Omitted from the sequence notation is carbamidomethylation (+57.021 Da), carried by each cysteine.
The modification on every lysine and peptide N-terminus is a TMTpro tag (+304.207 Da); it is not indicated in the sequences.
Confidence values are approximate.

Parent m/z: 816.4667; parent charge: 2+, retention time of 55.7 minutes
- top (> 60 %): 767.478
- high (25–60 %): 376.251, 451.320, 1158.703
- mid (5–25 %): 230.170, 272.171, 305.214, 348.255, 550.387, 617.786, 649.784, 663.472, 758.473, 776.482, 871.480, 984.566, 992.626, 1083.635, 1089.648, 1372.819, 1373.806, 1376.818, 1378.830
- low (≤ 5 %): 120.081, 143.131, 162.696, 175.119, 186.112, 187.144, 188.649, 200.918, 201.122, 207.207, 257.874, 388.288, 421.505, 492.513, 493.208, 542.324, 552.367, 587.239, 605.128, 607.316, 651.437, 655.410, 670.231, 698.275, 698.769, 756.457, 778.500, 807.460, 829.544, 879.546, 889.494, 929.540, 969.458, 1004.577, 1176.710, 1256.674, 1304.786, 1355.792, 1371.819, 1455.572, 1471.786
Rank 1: APS(ph)LTDLVK, high, 99%
Mods: phosphorylation on S3
Theoretical neutral mass: 1630.9192 Da
Precursor mass error: -0.2 ppm
Explained intensity: 62%
Backbone bonds with an ion: 7 of 8
Species: Homo sapiens
Order not fixed by the main ion series: P2-S3
Peak identities: {"767.478": "p-H3PO4++", "376.251": "b1", "1158.703": "y8-H3PO4", "451.320": "y1", "663.472": "y3", "348.255": "a1", "1083.635": "b8-H3PO4", "550.387": "y2", "305.214": "tag ion", "871.480": "b6-H3PO4", "992.626": "y6", "984.566": "b7-H3PO4", "807.460": "p-H2O++", "778.500": "y4", "879.546": "y5", "655.410": "b4-H3PO4", "542.324": "b3-H3PO4", "969.458": "b6", "1256.674": "y8", "756.457": "b5-H3PO4"}

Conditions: Species of origin: Homo sapiens. Experimental condition: run type: fraction series; extract: Fe-NTA phosphopeptide enrichment; fraction: 17. The peptides result from digestion with trypsin. Acquired on Orbitrap Ascend with HCD.